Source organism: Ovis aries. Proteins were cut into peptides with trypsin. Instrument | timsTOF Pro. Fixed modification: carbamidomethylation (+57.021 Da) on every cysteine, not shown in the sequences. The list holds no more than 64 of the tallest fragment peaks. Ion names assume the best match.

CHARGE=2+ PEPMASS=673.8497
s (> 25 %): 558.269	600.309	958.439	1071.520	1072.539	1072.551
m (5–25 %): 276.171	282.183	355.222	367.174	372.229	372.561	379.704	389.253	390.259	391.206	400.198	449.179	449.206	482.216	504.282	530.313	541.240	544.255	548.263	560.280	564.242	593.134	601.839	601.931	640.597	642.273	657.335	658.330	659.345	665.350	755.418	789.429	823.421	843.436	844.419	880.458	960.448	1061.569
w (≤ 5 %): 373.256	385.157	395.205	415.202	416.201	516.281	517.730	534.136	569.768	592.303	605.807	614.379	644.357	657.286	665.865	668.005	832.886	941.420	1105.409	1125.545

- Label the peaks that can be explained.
  395.205 → y3
558.269 → y4
657.335 → y5
958.439 → y7
1071.520 → y8
600.309 → y9^2+
276.171 → b2
389.253 → b3
504.282 → b4
789.429 → b6
541.240 → y4-NH3
941.420 → y7-NH3
372.229 → b3-NH3
564.242 → internal DWVY

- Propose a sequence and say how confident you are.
  FKLDWVYGYR (very strong)

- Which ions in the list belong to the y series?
  y3, y4, y5, y7, y8 and y9.

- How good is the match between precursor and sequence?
  Theoretical m/z = 673.8482, thus error = +2.2 ppm.

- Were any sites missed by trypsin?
  The peptide has 1, after K2.

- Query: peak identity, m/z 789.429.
  m/z 789.429 represents b6, namely the first 6 residues (FKLDWV), charge 1+.